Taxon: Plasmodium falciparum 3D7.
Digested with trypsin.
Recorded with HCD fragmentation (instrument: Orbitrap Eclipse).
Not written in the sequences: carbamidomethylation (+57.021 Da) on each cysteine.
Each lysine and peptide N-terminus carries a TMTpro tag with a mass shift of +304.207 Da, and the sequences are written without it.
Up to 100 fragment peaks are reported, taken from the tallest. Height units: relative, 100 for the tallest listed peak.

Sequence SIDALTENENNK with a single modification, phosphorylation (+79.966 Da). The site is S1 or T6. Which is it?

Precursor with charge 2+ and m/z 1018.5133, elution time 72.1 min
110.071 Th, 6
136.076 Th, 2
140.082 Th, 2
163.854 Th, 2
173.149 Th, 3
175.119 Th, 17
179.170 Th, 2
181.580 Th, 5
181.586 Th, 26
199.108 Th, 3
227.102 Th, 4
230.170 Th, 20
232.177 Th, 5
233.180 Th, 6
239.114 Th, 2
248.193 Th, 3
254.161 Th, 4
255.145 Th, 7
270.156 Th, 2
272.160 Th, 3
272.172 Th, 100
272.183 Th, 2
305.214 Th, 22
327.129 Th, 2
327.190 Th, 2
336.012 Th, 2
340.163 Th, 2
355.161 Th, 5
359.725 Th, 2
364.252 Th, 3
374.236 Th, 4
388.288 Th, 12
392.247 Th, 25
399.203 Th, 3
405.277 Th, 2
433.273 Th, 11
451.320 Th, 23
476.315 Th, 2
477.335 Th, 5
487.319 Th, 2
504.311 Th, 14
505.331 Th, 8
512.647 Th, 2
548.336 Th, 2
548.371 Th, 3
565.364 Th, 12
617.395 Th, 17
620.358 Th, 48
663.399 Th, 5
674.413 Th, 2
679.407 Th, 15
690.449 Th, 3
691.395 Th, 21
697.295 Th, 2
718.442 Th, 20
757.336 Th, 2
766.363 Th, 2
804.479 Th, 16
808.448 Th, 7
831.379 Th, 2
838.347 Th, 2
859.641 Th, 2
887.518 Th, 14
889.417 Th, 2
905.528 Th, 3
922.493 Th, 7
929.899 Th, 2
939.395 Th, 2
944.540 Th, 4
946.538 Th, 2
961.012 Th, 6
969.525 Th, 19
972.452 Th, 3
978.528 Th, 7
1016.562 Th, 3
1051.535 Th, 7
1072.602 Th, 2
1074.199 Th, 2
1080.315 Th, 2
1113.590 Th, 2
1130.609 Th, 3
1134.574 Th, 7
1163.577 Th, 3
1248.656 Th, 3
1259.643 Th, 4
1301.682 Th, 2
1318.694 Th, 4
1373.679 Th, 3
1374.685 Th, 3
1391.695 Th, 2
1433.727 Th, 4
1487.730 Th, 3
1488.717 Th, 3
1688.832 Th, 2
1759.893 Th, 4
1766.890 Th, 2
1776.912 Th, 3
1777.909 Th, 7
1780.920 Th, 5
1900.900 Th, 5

With the modification at T6, the peptide reads SIDALT[+79.9663]ENENNK. b1 at 392.247, b3 at 620.358 and b4 at 691.395 can be matched with the modification on T6, but not with it on S1.

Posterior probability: 0.99
Fragment assignments:
| m/z | ion |
|---|---|
| 305.214 | tag ion |
| 364.252 | a1 |
| 392.247 | b1 |
| 451.320 | y1 |
| 477.335 | a2 |
| 487.319 | b2-H2O |
| 505.331 | b2 |
| 548.336 | y2-NH3 |
| 565.364 | y2 |
| 620.358 | b3 |
| 663.399 | a4 |
| 679.407 | y3 |
| 691.395 | b4 |
| 804.479 | b5 |
| 808.448 | y4 |
| 887.518 | b6-H3PO4 |
| 922.493 | y5 |
| 969.525 | prec-H3PO4^2 |
| 1016.562 | b7-H3PO4 |
| 1051.535 | y6 |
| 1130.609 | b8-H3PO4 |
| 1134.574 | y7-H3PO4 |
| 1259.643 | b9-H3PO4 |
| 1318.694 | y9-H3PO4 |
| 1373.679 | b10-H3PO4 |
| 1374.685 | b10-H3PO4 isotope |
| 1433.727 | y10-H3PO4 |
| 1487.730 | b11-H3PO4 |